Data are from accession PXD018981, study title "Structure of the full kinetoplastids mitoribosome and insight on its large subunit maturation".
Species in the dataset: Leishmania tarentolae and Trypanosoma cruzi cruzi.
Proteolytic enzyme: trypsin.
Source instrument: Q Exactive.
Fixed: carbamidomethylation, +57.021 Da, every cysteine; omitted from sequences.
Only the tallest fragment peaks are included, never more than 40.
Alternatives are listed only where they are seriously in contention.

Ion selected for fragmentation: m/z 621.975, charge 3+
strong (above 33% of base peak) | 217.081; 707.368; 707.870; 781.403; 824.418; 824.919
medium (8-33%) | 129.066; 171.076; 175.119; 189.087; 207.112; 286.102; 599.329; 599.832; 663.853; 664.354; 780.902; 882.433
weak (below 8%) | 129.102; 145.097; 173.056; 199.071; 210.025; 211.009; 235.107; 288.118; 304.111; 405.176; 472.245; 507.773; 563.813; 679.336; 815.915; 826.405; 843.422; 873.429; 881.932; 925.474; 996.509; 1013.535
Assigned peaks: y1 +R at 175.119 | y6 at 843.422 | y8 +AV at 1013.535 | y9^2 +L at 563.813 | y10^2 +A at 599.329 | y11^2 +E at 663.853 | y12^2 +S at 707.368 | y13^2 +F at 780.902 | y14^2 +S at 824.418 | y15^2 +D at 881.932 | b2 +TD at 217.081 | b3 +S at 304.111 | y5-NH3 at 679.336 | y6-NH3 at 826.405 | y7-NH3 at 925.474 | y8-NH3 at 996.509 | b2-H2O at 199.071 | b3-H2O at 286.102 | a2 at 189.087 | internal-SF-CO at 207.112 | internal-SF at 235.107 | internal-SEA at 288.118 | y10^2+i at 599.832 | y11^2+i at 664.354
Match: TDSFSEALAVFYAMRR (0.99)
Share of listed intensity explained: 50%; Bonds covered: 10 of 15; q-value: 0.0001; Stretches of unproven order: A9-V10, F11-R15